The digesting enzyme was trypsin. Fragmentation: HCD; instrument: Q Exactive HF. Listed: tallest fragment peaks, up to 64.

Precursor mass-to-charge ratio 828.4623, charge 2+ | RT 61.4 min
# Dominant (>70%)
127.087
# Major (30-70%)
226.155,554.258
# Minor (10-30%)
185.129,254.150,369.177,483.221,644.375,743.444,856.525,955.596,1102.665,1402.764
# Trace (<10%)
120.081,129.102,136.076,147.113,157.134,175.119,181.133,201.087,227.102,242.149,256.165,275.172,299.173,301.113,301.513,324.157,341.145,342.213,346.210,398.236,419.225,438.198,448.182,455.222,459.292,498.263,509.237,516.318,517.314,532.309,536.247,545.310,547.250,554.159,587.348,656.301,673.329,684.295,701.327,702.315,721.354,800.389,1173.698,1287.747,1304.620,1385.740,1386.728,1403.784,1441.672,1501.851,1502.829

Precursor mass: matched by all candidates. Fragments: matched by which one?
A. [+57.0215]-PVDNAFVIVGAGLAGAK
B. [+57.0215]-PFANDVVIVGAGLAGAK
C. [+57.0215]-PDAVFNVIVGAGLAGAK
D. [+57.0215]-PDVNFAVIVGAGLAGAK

[+57.0215]-PVDNAFVIVGAGLAGAK (A).

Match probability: 85%
Labelled peaks: y_1 = 147.113; y_3 = 275.172; y_4 = 346.210; y_5 = 459.292; y_6 = 516.318; y_7 = 587.348; y_8 = 644.375; y_9 = 743.444; y_10 = 856.525; y_11 = 955.596; y_12 = 1102.665; y_13 = 1173.698; y_14 = 1287.747; y_15 = 1402.764; y_16 = 1501.851; b_2 = 254.150; b_3 = 369.177; b_4 = 483.221; b_5 = 554.258; b_6 = 701.327; b_7 = 800.389; y_1-H2O = 129.102; y_15-NH3 = 1385.740; b_5-H2O = 536.247; b_6-NH3 = 684.295; a_1 = 127.087; a_2 = 226.155; a_4 = 455.222; a_6 = 673.329; int(LA-CO) = 157.134; int(LA) = 185.129; int(AGL) = 242.149; int(GAGL) = 299.173; int(DNA) = 301.113; int(DNAF) = 448.182; imm. F = 120.081